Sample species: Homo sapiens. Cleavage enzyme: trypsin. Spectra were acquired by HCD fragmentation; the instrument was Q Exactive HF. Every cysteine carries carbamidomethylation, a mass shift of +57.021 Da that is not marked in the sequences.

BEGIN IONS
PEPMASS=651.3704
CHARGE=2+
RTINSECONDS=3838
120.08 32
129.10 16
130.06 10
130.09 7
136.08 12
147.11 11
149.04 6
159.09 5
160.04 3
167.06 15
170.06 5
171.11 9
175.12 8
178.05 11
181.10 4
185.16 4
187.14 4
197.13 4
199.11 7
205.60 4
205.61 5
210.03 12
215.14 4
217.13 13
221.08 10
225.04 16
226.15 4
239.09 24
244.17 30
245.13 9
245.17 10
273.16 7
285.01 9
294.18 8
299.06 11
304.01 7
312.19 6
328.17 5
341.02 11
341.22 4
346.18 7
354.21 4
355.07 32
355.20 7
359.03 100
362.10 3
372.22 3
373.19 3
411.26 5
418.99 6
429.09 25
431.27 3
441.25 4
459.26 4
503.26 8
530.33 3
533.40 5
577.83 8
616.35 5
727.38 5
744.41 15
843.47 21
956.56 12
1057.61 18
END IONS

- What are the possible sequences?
  #1 FPTLVQLMQPK, 99%

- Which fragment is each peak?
  - 147.11: y1 +K
- 244.17: y2 +P
- 372.22: y3 +Q
- 503.26: y4 +M
- 616.35: y5 +L
- 744.41: y6 +Q
- 843.47: y7 +V
- 956.56: y8 +L
- 1057.61: y9 +T
- 577.83: y10(2+) +P
- 245.13: b2 +FP
- 346.18: b3 +T
- 459.26: b4 +L
- 129.10: y1-H2O
- 130.09: y1-NH3
- 226.15: y2-H2O
- 354.21: y3-H2O
- 355.20: y3-NH3
- 727.38: y6-NH3
- 328.17: b3-H2O
- 441.25: b4-H2O
- 217.13: a2
- 431.27: a4
- 294.18: int PTL-H2O
- 312.19: int PTL
- 341.22: int LVQ
- 373.19: int QLM
- 411.26: int PTLV
- 120.08: Imm-F